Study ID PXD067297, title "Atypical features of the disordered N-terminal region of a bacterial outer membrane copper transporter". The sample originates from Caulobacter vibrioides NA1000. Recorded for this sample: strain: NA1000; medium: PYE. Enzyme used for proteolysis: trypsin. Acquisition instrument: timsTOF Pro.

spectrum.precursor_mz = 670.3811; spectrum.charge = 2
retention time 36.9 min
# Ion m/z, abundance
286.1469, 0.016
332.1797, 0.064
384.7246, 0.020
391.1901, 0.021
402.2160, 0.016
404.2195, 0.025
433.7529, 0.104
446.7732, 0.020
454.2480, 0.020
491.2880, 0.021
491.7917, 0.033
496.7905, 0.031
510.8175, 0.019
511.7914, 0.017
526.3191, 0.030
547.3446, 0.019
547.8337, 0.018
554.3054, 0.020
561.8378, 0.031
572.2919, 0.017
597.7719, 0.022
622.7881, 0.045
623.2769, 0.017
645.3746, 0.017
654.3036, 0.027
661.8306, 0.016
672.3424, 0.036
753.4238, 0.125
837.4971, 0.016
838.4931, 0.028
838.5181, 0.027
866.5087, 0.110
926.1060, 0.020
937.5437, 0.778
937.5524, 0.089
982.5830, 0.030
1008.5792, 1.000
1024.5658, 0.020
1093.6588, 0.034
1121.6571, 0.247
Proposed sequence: TVERPAVIAAIAE (fairly high, 85%)
Modified residues: none
Elemental formula: C59H102N16O19
Precursor mass error: -2.3 ppm
Bonds covered: 5 of 12
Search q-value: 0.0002
Protein: Transcription elongation factor GreA (greA, B8H1V7)
Residues: 23-35
Residues whose order the peaks leave open: T1-V7, A12-E13
Peak labels:
y3 332.1797
b8²⁺ 433.7529
y10-H2O²⁺ 496.7905
b7 753.4238
b8 866.5087
b9 937.5437
b10 1008.5792
b11 1121.6571